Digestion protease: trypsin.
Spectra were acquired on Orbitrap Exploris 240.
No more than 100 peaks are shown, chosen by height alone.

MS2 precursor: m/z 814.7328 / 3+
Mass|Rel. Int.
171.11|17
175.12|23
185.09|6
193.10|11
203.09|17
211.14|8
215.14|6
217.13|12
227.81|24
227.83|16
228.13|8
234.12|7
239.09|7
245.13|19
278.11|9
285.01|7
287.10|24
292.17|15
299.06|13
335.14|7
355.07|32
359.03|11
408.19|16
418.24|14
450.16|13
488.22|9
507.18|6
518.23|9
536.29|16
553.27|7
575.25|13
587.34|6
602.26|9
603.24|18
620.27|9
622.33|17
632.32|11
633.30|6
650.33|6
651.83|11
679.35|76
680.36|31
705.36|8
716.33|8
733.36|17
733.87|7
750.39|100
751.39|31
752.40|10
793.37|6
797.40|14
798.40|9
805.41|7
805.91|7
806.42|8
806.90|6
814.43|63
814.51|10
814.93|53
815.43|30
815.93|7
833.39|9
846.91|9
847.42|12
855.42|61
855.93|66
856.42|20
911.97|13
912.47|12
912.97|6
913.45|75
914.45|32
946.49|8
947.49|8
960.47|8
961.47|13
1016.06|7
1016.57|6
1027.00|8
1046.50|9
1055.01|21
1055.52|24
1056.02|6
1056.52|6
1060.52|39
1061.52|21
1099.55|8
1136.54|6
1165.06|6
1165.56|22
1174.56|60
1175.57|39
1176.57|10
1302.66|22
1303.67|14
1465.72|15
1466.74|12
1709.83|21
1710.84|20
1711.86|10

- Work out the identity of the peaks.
  171.11: b2; 175.12: y1; 211.14: internal LP; 217.13: internal PF-CO; 245.13: internal PF; 278.11: internal GYG; 287.10: internal GND; 292.17: internal YK; 335.14: internal YGN; 408.19: internal PFY; 418.24: y4; 450.16: internal YGND; 488.22: b5-NH3; 602.26: b6-H2O; 603.24: b6-NH3; 620.27: b6; 622.33: y6; 650.33: internal PFYKN; 651.83: y12(2+); 679.35: y7; 680.36: y7 isotope; 716.33: b7-NH3; 750.39: y8; 751.39: y8 isotope; 752.40: y8 2nd isotope; 797.40: internal PFYKNF; 798.40: internal PFYKNF isotope; 846.91: b14(2+); 847.42: b14(2+) isotope; 855.42: y15(2+); 855.93: y15(2+) isotope; 856.42: y15(2+) 2nd isotope; 911.97: y16(2+); 912.47: y16(2+) isotope; 912.97: y16(2+) 2nd isotope; 913.45: y9; 914.45: y9 isotope; 960.47: y17-H2O(2+); 1046.50: y19-NH3(2+); 1055.01: y19(2+); 1055.52: y19(2+) isotope; 1056.02: y19(2+) 2nd isotope; 1056.52: y19(2+) 3rd isotope; 1060.52: y10; 1061.52: y10 isotope; 1136.54: y20(2+); 1165.06: y21(2+); 1174.56: y11; 1175.57: y11 isotope; 1176.57: y11 2nd isotope; 1302.66: y12; 1303.67: y12 isotope; 1465.72: y13; 1709.83: y15; 1710.84: y15 isotope

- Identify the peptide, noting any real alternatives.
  {"LGYGNDLPFYKNFYAGGFGSVR": "99%"}

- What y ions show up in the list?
  y1, y4, y6, y7, y8, y9, y10, y11, y12, y13, y15, y16, y19, y20 and y21.

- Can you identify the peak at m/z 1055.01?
  m/z 1055.01 is due to y19(2+), that is, the last 19 residues (GNDLPFYKNFYAGGFGSVR), charge 2+.

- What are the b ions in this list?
  b2, b6 and b14.